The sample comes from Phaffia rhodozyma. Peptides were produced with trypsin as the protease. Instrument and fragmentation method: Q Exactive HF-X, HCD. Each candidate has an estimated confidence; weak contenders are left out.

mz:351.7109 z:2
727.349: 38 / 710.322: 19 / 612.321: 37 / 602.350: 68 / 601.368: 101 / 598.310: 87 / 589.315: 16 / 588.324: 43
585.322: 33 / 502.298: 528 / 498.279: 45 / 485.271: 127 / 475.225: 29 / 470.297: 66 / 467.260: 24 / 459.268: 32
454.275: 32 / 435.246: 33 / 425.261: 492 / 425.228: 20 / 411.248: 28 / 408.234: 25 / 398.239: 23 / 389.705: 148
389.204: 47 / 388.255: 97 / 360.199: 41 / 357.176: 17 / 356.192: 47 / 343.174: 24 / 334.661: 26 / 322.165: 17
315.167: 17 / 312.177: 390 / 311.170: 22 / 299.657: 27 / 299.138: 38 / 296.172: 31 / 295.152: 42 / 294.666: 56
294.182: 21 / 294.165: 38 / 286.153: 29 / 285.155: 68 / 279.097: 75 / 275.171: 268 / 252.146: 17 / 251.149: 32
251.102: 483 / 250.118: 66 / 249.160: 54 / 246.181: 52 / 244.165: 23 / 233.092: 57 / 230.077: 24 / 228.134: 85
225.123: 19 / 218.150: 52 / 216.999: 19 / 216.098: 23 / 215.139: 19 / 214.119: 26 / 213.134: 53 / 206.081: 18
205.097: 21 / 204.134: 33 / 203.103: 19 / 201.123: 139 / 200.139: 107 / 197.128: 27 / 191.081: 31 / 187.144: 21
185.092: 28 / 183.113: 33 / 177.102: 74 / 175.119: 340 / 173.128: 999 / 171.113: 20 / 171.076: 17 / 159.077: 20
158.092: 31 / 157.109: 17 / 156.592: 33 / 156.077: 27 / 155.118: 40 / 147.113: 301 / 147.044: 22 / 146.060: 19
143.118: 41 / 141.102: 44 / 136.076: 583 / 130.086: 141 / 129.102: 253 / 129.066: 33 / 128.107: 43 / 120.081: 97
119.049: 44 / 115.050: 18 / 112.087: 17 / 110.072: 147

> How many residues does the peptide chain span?
Residues: 7.

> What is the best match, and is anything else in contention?
TVNIGAK
Match confidence: 0.99

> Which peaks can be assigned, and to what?
147.113 y1; 218.150 y2; 275.171 y3; 388.255 y4; 502.298 y5; 601.368 y6; 201.123 b2; 315.167 b3; 485.271 b5; 129.102 y1-H2O; 130.086 y1-NH3; 200.139 y2-H2O; 183.113 b2-H2O; 467.260 b5-H2O; 173.128 a2; 285.155 NIG internal; 356.192 NIGA internal

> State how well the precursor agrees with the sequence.
The m/z calculates to 351.7109, so the error is +0.1 ppm.